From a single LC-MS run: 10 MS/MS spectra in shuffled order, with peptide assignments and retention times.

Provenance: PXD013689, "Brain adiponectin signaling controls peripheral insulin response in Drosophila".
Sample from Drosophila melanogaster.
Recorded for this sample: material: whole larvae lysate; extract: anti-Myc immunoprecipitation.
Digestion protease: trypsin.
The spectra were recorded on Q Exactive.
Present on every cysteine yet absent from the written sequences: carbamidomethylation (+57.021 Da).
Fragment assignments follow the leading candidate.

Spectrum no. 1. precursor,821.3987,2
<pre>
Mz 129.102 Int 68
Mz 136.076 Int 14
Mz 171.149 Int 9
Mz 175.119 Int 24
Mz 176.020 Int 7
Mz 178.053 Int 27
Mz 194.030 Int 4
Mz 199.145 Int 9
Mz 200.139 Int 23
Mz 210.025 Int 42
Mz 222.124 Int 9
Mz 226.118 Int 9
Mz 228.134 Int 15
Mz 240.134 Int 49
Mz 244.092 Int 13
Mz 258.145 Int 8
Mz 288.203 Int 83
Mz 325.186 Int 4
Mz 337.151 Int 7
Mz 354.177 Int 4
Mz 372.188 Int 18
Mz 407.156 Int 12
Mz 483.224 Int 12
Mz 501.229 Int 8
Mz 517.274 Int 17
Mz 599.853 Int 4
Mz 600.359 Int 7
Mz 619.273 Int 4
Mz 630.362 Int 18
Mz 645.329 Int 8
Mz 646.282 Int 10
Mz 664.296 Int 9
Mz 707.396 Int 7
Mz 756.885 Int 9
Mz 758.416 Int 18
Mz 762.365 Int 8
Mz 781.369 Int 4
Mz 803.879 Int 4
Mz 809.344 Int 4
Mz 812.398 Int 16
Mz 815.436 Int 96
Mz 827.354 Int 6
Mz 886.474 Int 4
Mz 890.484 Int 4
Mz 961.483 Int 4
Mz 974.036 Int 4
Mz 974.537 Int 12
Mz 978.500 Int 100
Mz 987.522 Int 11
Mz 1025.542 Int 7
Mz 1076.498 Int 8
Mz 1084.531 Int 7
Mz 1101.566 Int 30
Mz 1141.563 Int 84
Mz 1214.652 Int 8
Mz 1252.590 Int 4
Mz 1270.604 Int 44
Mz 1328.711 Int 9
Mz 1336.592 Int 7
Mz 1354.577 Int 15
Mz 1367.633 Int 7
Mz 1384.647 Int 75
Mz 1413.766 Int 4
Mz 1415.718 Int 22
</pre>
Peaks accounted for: 175.119 [y1], 288.203 [y2], 517.274 [y4], 630.362 [y5], 758.416 [y6], 815.436 [y7], 978.500 [y8], 1141.563 [y9], 1270.604 [y10], 1384.647 [y11], 258.145 [b2], 372.188 [b3], 501.229 [b4], 664.296 [b5], 827.354 [b6], 1252.590 [y10-H2O], 1367.633 [y11-NH3], 240.134 [b2-H2O], 354.177 [b3-H2O], 483.224 [b4-H2O], 646.282 [b5-H2O], 809.344 [b6-H2O], 1336.592 [b11-H2O], 812.398 [precursor-H2O^2+], 200.139 [int. LN-CO], 228.134 [int. LN], 244.092 [int. NE], 407.156 [int. NEY], 136.076 [immonium Y]
First choice: EKNEYYGQLNDLR (confidence 0.99)
Elution time: 89.3 minutes

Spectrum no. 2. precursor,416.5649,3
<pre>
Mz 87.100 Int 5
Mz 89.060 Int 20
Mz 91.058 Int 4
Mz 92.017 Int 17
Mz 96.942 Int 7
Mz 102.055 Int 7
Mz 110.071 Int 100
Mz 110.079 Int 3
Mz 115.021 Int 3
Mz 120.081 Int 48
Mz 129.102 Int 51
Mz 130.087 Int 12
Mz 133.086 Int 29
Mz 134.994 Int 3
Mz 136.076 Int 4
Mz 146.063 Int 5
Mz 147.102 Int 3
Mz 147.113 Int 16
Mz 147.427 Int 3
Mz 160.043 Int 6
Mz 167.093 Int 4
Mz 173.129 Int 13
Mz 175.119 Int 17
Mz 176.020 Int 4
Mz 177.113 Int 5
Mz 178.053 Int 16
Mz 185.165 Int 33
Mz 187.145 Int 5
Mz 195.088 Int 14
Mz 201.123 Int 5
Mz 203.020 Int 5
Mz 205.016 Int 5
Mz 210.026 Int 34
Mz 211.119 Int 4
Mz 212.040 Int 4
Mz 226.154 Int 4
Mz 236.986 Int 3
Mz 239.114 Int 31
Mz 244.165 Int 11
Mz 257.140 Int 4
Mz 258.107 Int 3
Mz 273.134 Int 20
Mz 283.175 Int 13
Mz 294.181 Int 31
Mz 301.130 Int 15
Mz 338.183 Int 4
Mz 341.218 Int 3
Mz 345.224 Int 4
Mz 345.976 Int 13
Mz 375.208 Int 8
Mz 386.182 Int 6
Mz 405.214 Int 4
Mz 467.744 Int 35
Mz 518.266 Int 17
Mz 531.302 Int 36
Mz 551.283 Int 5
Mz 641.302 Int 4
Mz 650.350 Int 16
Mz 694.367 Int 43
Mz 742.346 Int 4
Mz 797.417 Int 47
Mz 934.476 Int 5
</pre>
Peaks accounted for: 147.113 [y1], 294.181 [y2], 551.283 [y4], 650.350 [y5], 797.417 [y6], 934.476 [y7], 467.744 [y7^2+], 518.266 [y8^2+], 129.102 [y1-H2O], 130.087 [y1-NH3], 405.214 [y3-H2O], 185.165 [a2], 173.129 [int. VT-CO], 201.123 [int. VT], 211.119 [int. TH-CO], 239.114 [int. TH], 258.107 [int. QE], 338.183 [int. VTH], 386.182 [int. THF], 102.055 [immonium E], 110.071 [immonium H], 120.081 [immonium F]
First choice: LVTHFVQEFK (confidence 0.99)
Elution time: 95.0 minutes

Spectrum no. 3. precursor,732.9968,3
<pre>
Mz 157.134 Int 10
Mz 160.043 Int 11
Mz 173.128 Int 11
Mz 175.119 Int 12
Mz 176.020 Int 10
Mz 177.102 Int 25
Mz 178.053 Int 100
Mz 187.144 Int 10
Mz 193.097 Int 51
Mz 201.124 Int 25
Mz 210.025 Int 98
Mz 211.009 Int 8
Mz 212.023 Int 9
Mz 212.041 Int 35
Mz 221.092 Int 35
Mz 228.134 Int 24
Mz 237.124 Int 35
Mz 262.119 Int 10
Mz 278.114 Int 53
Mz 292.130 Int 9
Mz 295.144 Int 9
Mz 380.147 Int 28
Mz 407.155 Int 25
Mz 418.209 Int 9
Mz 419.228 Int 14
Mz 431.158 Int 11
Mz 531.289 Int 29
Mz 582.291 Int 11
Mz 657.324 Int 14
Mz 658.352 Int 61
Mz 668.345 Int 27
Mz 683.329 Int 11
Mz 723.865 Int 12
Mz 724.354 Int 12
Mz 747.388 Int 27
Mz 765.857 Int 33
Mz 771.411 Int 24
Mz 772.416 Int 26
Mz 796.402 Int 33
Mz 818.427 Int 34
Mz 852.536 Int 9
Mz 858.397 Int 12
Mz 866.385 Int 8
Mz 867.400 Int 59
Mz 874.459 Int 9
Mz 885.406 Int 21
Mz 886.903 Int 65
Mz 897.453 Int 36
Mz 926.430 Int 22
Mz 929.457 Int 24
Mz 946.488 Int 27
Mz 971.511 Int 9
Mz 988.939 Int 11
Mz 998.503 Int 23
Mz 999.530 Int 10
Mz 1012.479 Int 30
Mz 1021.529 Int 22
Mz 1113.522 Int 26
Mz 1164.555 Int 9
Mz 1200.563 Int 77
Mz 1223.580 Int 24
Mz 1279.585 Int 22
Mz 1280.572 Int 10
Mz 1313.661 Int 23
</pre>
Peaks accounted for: 418.209 [y3], 531.289 [y4], 668.345 [y5], 796.402 [y7], 897.453 [y8], 1012.479 [y9], 1113.522 [y10], 1200.563 [y11], 1313.661 [y12], 657.324 [y12^2+], 765.857 [y14^2+], 858.397 [y17^2+], 886.903 [y18^2+], 988.939 [y20^2+], 221.092 [b2], 278.114 [b3], 193.097 [a2], 262.119 [int. GFG]
First choice: GYGFGGGAGCLSTDTGAHLNRE (confidence 0.99)
Likely co-fragmented peptide: ALDSMQASLEAEAK/2 at m/z 732.36, with 747.388 [y7], 818.427 [y8], 946.488 [y9], 1164.555 [y11], 1279.585 [y12]
Elution time: 94.8 minutes

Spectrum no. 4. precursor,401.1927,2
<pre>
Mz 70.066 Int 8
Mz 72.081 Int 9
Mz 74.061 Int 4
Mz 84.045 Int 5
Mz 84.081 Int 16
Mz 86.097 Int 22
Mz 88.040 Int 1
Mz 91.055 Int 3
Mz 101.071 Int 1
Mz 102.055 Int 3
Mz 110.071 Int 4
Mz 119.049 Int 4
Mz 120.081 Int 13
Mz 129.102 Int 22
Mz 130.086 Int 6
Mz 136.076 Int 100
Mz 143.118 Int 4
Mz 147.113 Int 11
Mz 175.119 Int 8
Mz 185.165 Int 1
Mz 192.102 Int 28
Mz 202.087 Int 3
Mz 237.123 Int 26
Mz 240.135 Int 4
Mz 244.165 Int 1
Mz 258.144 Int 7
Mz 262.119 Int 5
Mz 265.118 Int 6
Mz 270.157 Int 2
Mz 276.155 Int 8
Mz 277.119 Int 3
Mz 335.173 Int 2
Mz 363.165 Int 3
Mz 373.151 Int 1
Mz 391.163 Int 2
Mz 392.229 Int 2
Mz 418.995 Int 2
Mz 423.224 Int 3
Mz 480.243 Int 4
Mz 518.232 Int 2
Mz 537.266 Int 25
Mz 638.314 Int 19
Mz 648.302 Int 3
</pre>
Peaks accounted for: 147.113 [y1], 276.155 [y2], 423.224 [y3], 480.243 [y4], 537.266 [y5], 638.314 [y6], 265.118 [b2], 129.102 [y1-H2O], 130.086 [y1-NH3], 258.144 [y2-H2O], 237.123 [a2], 262.119 [int. GGF], 277.119 [int. FE], 363.165 [int. TGGF], 391.163 [int. GGFE], 74.061 [immonium T], 84.045 [immonium E-H2O], 84.081 [immonium K-NH3], 102.055 [immonium E], 120.081 [immonium F], 136.076 [immonium Y]
First choice: YTGGFEK (confidence 0.99)
Elution time: 39.0 minutes

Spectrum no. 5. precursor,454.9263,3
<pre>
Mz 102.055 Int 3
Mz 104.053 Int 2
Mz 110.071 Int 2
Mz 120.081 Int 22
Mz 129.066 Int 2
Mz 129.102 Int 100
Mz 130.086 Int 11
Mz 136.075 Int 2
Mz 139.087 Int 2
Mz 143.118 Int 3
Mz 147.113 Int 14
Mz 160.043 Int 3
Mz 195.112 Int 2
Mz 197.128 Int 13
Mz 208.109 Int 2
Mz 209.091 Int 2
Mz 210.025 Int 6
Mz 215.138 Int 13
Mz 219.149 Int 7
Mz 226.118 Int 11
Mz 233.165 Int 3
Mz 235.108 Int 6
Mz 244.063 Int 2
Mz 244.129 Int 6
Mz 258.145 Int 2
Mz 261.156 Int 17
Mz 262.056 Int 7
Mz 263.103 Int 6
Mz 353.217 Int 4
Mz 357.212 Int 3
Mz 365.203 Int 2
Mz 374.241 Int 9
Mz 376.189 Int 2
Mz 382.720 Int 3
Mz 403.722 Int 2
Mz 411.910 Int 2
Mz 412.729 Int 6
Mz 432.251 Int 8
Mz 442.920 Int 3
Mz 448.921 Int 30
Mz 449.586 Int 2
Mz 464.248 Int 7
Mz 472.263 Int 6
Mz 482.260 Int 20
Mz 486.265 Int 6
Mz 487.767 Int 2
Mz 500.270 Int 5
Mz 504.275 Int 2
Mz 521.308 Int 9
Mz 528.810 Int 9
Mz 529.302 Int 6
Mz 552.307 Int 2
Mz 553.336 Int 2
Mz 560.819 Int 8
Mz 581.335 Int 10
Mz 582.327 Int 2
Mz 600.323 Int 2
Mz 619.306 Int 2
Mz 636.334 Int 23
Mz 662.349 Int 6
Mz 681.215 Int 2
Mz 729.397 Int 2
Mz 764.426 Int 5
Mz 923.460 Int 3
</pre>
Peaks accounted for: 147.113 [y1], 261.156 [y2], 374.241 [y3], 521.308 [y4], 636.334 [y5], 764.426 [y6], 382.720 [y6^2+], 432.251 [y7^2+], 560.819 [y9^2+], 411.910 [y10^3+], 500.270 [b4], 129.102 [y1-H2O], 130.086 [y1-NH3], 244.129 [y2-NH3], 357.212 [y3-NH3], 504.275 [y4-NH3], 619.306 [y5-NH3], 487.767 [y8-H2O^2+], 552.307 [y9-NH3^2+], 353.217 [b3-H2O], 482.260 [b4-H2O], 581.335 [b5-H2O], 412.729 [b7-H2O^2+], 486.265 [b8-H2O^2+], 600.323 [b10-NH3^2+], 102.055 [a1], 215.138 [a2], 448.921 [precursor-H2O^3+], 235.108 [int. DF-CO], 258.145 [int. KE], 263.103 [int. DF], 376.189 [int. DFL], 120.081 [immonium F]
First choice: EIKEVKDFLNK (confidence 0.99)
Elution time: 99.7 minutes

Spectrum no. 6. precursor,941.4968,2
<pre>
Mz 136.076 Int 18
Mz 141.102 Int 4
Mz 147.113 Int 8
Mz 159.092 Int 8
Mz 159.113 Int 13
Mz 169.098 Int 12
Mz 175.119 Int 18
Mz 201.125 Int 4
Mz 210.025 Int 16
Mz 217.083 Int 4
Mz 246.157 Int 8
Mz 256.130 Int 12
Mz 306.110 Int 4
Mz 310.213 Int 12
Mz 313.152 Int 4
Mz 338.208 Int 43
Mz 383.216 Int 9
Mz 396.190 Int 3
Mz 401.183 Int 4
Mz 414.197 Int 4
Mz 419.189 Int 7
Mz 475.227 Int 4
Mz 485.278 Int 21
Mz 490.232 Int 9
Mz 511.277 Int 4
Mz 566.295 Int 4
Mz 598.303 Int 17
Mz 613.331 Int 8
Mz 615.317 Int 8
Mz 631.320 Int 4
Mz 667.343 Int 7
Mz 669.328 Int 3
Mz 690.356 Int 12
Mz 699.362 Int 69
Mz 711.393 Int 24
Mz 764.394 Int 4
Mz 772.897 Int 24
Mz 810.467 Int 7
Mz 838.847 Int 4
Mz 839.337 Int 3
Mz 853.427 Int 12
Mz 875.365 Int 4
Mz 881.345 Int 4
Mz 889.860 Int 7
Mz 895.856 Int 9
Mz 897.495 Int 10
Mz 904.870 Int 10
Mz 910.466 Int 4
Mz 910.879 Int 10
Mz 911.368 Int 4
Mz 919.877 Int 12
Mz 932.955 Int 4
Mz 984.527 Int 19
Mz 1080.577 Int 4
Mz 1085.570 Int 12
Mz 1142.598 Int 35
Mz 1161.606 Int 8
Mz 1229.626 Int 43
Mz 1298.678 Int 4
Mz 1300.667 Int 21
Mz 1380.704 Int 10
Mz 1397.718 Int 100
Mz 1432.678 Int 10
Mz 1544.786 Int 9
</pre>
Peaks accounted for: 175.119 [y1], 246.157 [y2], 383.216 [y3], 511.277 [y4], 598.303 [y5], 711.393 [y6], 810.467 [y7], 897.495 [y8], 984.527 [y9], 1085.570 [y10], 1142.598 [y11], 1229.626 [y12], 615.317 [y12^2+], 1300.667 [y13], 1397.718 [y14], 699.362 [y14^2+], 1544.786 [y15], 772.897 [y15^2+], 338.208 [b3], 485.278 [b4], 690.356 [y14-H2O^2+], 310.213 [a3], 141.102 [int. PA-CO], 169.098 [int. PA], 201.125 [int. LS], 256.130 [int. PAS], 313.152 [int. PASG], 414.197 [int. PASGT]
First choice: [Gln->pyro-Glu]-QIIFPASGTSSVLSQHAR (confidence 0.99)
Elution time: 126.5 minutes

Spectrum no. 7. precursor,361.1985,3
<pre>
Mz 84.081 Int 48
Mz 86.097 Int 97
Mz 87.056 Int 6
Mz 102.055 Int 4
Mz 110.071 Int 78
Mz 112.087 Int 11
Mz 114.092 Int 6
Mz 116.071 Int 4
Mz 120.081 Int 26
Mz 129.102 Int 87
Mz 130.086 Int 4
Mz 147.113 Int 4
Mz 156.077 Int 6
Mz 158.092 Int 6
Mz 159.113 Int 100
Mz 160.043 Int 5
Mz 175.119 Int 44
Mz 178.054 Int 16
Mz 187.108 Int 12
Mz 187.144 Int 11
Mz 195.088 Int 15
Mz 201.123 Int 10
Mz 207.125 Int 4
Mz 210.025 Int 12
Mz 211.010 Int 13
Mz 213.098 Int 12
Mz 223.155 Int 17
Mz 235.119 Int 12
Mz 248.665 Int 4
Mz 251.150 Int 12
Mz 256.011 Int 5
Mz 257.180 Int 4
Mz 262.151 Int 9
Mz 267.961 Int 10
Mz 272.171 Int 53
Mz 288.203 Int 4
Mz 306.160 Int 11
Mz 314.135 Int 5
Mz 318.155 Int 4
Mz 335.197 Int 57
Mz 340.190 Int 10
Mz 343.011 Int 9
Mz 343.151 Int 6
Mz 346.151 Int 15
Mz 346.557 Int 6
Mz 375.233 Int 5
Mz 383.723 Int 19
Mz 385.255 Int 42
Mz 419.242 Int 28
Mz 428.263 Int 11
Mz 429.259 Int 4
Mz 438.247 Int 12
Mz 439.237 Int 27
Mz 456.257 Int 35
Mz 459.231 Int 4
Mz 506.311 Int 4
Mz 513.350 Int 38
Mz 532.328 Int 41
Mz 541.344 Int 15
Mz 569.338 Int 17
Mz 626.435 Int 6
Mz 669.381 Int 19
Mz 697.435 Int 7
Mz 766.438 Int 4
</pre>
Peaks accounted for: 175.119 [y1], 306.160 [y2], 419.242 [y3], 532.328 [y4], 669.381 [y5], 335.197 [y5^2+], 766.438 [y6], 383.723 [y6^2+], 187.108 [b2], 158.092 [y1-NH3], 439.237 [y7-H2O^2+], 159.113 [a2], 207.125 [int. PH-CO], 223.155 [int. HL-CO], 235.119 [int. PH], 251.150 [int. HL], 86.097 [immonium L/I], 102.055 [immonium E], 110.071 [immonium H], 112.087 [immonium R-NH3]
First choice: SVEPHLLMR (confidence 0.99)
Likely co-fragmented peptide: RPTTLKLPR/3 at m/z 361.23, with 272.171 [y2], 385.255 [y3], 456.257 [b4], 513.350 [y4], 569.338 [b5], 626.435 [y5], 697.435 [b6]
Elution time: 78.3 minutes

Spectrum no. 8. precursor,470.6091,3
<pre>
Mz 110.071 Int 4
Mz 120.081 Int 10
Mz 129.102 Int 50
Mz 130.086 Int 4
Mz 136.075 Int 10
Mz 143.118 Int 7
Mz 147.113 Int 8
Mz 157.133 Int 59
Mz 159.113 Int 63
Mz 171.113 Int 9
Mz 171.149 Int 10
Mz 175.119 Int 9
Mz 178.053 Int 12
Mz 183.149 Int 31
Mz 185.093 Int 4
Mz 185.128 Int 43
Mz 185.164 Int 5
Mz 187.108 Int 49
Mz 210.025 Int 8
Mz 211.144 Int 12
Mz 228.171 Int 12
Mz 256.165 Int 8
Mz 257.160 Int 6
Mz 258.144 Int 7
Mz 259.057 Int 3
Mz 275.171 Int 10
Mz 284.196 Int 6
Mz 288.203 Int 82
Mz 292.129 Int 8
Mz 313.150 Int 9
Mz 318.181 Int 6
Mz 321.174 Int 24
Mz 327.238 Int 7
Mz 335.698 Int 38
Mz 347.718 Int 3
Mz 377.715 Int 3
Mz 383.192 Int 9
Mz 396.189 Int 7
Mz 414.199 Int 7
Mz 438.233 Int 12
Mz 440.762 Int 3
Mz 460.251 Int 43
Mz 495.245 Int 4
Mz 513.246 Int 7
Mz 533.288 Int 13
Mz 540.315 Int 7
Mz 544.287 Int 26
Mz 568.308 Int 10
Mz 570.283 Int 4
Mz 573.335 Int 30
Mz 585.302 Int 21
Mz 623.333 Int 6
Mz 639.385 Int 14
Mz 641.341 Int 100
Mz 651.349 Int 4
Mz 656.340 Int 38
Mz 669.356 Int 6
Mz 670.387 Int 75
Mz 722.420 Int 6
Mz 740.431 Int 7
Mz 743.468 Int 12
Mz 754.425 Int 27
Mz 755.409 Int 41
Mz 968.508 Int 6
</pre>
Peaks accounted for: 175.119 [y1], 288.203 [y2], 460.251 [y4], 573.335 [y5], 670.387 [y6], 335.698 [y6^2+], 228.171 [b2], 327.238 [b3], 256.165 [b5^2+], 639.385 [b7], 740.431 [b8], 968.508 [y10-H2O], 533.288 [y11-H2O^2+], 211.144 [b2-NH3], 722.420 [b8-H2O], 313.150 [int. PSGA], 383.192 [int. PIGD], 414.199 [int. PSGAT]
First choice: VKVPSGATPIGDLR (confidence 0.99)
Likely co-fragmented peptide: ALVAFYQK/2 at m/z 470.27, with 147.113 [y1], 185.128 [b2], 275.171 [y2], 284.196 [b3], 438.233 [y3], 585.302 [y4], 656.340 [y5], 755.409 [y6]
Elution time: 85.9 minutes

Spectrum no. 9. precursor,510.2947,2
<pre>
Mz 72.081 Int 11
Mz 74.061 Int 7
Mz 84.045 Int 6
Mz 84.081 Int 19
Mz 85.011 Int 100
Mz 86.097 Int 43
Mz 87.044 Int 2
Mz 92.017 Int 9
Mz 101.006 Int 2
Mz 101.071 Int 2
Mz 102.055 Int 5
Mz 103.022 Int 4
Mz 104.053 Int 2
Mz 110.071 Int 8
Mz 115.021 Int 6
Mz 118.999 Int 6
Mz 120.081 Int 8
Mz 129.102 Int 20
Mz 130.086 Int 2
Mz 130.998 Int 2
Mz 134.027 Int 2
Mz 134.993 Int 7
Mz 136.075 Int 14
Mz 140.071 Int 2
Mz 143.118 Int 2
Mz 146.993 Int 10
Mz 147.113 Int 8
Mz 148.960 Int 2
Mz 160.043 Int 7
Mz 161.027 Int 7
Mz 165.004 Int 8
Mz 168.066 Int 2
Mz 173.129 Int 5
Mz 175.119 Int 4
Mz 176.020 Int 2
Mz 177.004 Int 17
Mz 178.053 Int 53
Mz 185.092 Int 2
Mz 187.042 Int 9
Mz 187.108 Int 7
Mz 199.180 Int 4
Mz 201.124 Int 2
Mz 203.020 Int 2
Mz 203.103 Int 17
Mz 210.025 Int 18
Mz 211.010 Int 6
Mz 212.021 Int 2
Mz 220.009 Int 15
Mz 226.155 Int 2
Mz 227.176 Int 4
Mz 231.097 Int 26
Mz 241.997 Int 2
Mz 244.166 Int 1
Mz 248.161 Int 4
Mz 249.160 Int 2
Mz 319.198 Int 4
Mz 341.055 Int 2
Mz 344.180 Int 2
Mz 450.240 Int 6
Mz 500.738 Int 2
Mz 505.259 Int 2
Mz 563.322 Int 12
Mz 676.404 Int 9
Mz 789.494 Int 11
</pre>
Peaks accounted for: 147.113 [y1], 248.161 [y2], 319.198 [y3], 450.240 [y4], 563.322 [y5], 676.404 [y6], 789.494 [y7], 231.097 [b2], 344.180 [b3], 129.102 [y1-H2O], 130.086 [y1-NH3], 74.061 [a1], 203.103 [a2], 84.045 [immonium E-H2O], 84.081 [immonium K-NH3], 86.097 [immonium L/I], 102.055 [immonium E], 104.053 [immonium M]
First choice: TEIIIMATK (confidence 0.99)
Elution time: 88.3 minutes

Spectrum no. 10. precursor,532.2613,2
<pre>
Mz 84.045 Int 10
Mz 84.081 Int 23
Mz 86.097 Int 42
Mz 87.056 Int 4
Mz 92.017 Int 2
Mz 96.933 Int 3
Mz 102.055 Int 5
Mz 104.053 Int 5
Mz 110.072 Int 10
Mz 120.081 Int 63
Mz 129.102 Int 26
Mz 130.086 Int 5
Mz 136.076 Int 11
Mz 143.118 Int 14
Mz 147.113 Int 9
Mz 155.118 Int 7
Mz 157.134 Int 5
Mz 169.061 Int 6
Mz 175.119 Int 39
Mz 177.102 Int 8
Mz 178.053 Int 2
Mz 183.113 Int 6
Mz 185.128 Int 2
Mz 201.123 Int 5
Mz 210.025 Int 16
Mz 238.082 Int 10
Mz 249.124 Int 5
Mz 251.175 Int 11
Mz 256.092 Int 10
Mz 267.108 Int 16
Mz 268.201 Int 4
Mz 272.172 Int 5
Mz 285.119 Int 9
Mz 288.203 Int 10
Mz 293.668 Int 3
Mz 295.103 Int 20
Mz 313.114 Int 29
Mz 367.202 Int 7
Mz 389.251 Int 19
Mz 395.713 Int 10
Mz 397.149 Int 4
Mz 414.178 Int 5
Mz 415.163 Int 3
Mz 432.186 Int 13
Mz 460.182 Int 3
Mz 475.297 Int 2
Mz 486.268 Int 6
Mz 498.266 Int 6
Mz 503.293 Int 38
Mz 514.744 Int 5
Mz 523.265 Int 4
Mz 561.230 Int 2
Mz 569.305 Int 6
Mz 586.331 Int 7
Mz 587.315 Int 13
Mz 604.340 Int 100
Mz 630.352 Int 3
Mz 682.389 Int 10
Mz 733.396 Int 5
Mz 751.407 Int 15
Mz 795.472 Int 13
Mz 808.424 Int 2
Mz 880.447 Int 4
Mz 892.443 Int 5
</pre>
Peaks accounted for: 175.119 [y1], 288.203 [y2], 389.251 [y3], 503.293 [y4], 604.340 [y5], 751.407 [y6], 808.424 [y7], 169.061 [b2], 256.092 [b3], 313.114 [b4], 460.182 [b5], 561.230 [b6], 486.268 [y4-NH3], 586.331 [y5-H2O], 587.315 [y5-NH3], 293.668 [y5-H2O^2+], 733.396 [y6-H2O], 367.202 [y6-H2O^2+], 395.713 [y7-H2O^2+], 238.082 [b3-H2O], 295.103 [b4-H2O], 84.045 [a1], 285.119 [a4], 432.186 [a5], 249.124 [int. FT], 86.097 [immonium L/I], 87.056 [immonium N], 120.081 [immonium F]
First choice: [Gln->pyro-Glu]-QGSGFTNTIR (confidence 0.99)
Elution time: 82.8 minutes